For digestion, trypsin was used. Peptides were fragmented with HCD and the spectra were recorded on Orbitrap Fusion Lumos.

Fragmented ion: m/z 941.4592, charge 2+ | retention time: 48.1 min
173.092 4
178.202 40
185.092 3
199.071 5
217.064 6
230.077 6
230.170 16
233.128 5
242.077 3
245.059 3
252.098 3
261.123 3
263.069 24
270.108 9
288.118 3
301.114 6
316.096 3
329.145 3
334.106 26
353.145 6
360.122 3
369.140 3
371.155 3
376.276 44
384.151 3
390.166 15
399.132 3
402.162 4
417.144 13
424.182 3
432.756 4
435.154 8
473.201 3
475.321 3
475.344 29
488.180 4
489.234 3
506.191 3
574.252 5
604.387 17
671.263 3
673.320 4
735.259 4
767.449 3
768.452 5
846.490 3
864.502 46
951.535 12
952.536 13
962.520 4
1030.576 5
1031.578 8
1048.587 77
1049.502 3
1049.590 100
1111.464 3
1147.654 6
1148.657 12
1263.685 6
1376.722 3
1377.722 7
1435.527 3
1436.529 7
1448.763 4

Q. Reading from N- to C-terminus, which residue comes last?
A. Lysine, K.

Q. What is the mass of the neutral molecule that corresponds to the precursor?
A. By the relation M = (m/z − 1.00728) × 2, M is 1880.904 Da.

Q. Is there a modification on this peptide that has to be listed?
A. Yes. Present: oxidation on M1 and a TMT 6/10/11-plex tag on K15.

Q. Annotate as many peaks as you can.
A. 376.276 [y1 +K(+229.16)], 475.344 [y2 +V], 604.387 [y3 +E], 767.449 [y4 +Y], 864.502 [y5 +P], 951.535 [y6 +S], 1048.587 [y7 +P], 1147.654 [y8 +V], 1376.722 [y10 +ND], 263.069 [b2 +M(+15.99)D], 334.106 [b3 +A], 435.154 [b4 +T], 506.191 [b5 +A], 735.259 [b7 +ND], 846.490 [y5-H2O], 1030.576 [y7-H2O], 199.071 [b2-CH4SO], 245.059 [b2-H2O], 270.108 [b3-CH4SO], 316.096 [b3-H2O], 371.155 [b4-CH4SO], 417.144 [b4-H2O], 488.180 [b5-H2O], 671.263 [b7-CH4SO], 173.092 [internal AT], 185.092 [internal PS], 230.077 [internal ND], 233.128 [internal PY-CO], 261.123 [internal PY], 288.118 [internal DAT], 301.114 [internal AND], 329.145 [internal NDV], 390.166 [internal PYE], 402.162 [internal TAND], 489.234 [internal PYEV], 574.252 [internal PSPYE], 673.320 [internal PSPYEV], 230.170 [intact tag], 952.536 [y6 iso1], 1049.590 [y7 iso1]

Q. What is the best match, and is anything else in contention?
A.
- M(+15.99)DATANDVPSPYEVK(+229.16) (high, 99%)

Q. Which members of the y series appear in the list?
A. y1, y2, y3, y4, y5, y6, y7, y8 and y10.

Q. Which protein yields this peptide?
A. Protein disulfide-isomerase A3 (Pdia3, P27773), residues 434 to 448.

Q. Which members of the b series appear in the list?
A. b2, b3, b4, b5 and b7.